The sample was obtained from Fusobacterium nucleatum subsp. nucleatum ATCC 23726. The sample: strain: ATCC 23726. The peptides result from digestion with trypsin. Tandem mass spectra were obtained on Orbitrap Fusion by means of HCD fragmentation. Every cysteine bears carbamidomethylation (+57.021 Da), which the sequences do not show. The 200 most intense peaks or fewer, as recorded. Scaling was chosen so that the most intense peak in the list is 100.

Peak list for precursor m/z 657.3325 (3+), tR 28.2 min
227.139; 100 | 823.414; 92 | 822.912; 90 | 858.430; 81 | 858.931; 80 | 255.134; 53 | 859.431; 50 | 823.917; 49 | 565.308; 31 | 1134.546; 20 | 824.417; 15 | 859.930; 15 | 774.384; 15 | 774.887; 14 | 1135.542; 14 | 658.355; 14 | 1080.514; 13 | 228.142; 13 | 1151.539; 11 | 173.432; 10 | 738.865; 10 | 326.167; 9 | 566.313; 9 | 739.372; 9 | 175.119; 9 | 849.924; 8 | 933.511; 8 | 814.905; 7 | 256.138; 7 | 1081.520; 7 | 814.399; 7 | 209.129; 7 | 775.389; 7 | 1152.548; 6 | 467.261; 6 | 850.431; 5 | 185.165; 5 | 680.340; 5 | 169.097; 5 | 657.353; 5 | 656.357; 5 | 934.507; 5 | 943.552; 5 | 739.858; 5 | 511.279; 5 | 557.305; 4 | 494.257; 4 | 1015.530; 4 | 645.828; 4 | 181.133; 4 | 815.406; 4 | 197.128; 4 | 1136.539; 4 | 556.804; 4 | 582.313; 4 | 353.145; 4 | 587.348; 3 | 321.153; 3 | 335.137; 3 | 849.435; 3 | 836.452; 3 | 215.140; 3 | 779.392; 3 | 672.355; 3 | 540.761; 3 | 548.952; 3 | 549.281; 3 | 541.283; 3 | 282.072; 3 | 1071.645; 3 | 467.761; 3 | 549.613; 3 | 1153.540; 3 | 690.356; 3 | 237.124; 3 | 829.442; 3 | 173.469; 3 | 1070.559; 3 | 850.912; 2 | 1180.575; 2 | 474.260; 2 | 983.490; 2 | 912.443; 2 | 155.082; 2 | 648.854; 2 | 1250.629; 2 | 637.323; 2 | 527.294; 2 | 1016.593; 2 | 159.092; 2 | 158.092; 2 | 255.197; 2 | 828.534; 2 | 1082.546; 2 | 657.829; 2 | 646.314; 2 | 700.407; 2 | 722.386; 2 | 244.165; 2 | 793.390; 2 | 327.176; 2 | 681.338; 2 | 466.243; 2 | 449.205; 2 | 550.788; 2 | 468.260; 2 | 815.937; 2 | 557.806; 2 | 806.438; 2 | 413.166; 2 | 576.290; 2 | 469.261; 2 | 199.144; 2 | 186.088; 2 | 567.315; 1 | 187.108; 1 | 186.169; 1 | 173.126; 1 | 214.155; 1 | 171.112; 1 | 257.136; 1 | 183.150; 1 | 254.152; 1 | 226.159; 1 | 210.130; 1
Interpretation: [Delta:H(2)C(2)]-EVAPAWRPNGSVDVQYR
Assignment confidence: strong
Other candidates: none
Calculated monoisotopic mass: 1968.9806 Da; Share of listed intensity explained: 78%; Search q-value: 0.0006; Protein: Major outer membrane protein (HMPREF0397_1003, D5RCR8); Observed mass: 1968.976 Da; Order not shown by the fragments: E1-V2, N9-S11, Q15-Y16
Fragment ions: 175.12 y1, 466.24 y3, 565.31 y4, 779.39 y6, 1134.55 y10, 738.87 y12^2, 774.38 y13^2, 822.91 y14^2, 858.43 y15^2, 255.13 b2, 326.17 b3, 494.26 b5, 680.34 b6, 836.45 b7, 933.51 b8, 645.83 b12^2, 158.09 y1-17, 321.15 y2-17, 449.21 y3-17, 814.40 y14-17^2, 849.44 y15-18^2, 849.92 y15-17^2, 237.12 b2-18, 637.32 b12-17^2, 227.14 a2, 169.10 internal AP, 171.11 internal VA, 187.11 internal SV, 511.28 internal PAWR, 159.09 immonium W, 228.14 a2 M+1, 256.14 b2 M+1, 566.31 y4 M+1, 567.32 y4 M+2, 681.34 b6 M+1, 739.37 y12^2 M+1, 774.89 y13^2 M+1, 775.39 y13^2 M+2, 814.91 y14-17^2 M+1, 815.41 y14-17^2 M+2, 823.41 y14^2 M+1, 823.92 y14^2 M+2, 824.42 y14^2 M+3, 850.43 y15-17^2 M+1, 858.93 y15^2 M+1, 859.43 y15^2 M+2, 859.93 y15^2 M+3, 934.51 b8 M+1, 1135.54 y10 M+1, 1136.54 y10 M+2